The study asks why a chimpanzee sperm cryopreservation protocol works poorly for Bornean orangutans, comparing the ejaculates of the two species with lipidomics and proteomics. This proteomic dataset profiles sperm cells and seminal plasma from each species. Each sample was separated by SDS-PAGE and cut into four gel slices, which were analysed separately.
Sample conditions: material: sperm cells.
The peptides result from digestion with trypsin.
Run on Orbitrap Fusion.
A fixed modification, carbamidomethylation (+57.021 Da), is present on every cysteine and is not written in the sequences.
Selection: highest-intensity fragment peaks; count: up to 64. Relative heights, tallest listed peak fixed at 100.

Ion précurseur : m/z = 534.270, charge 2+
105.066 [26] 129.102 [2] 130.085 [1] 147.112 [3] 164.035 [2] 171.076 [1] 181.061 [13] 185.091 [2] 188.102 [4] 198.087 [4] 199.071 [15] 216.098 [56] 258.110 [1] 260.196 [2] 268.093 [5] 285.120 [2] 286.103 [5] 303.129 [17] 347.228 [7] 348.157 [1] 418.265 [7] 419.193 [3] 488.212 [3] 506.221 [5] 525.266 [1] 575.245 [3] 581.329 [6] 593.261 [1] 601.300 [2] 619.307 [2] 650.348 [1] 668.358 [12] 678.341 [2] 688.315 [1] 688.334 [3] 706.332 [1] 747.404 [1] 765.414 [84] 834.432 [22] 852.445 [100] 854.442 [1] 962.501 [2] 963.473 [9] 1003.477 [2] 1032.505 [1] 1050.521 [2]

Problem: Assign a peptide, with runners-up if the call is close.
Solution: SQSPSYASLK
Confidence: confident, 99%

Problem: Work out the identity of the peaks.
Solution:
| m/z | ion |
|---|---|
| 129.102 | y1-H2O |
| 130.085 | y1-NH3 |
| 147.112 | y1 |
| 185.091 | internal SP |
| 188.102 | a2 |
| 198.087 | b2-H2O |
| 199.071 | b2-NH3 |
| 216.098 | b2 |
| 260.196 | y2 |
| 285.120 | b3-H2O |
| 286.103 | b3-NH3 |
| 303.129 | b3 |
| 347.228 | y3 |
| 348.157 | internal PSY |
| 418.265 | y4 |
| 419.193 | internal PSYA |
| 506.221 | internal PSYAS |
| 525.266 | parent-H2O++ |
| 581.329 | y5 |
| 619.307 | internal PSYASL |
| 650.348 | y6-H2O |
| 668.358 | y6 |
| 747.404 | y7-H2O |
| 765.414 | y7 |
| 834.432 | y8-H2O |
| 852.445 | y8 |
| 962.501 | y9-H2O |
| 963.473 | y9-NH3 |

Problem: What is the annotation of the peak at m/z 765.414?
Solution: m/z 765.414, ion y7, the last 7 residues (PSYASLK), charge 1+.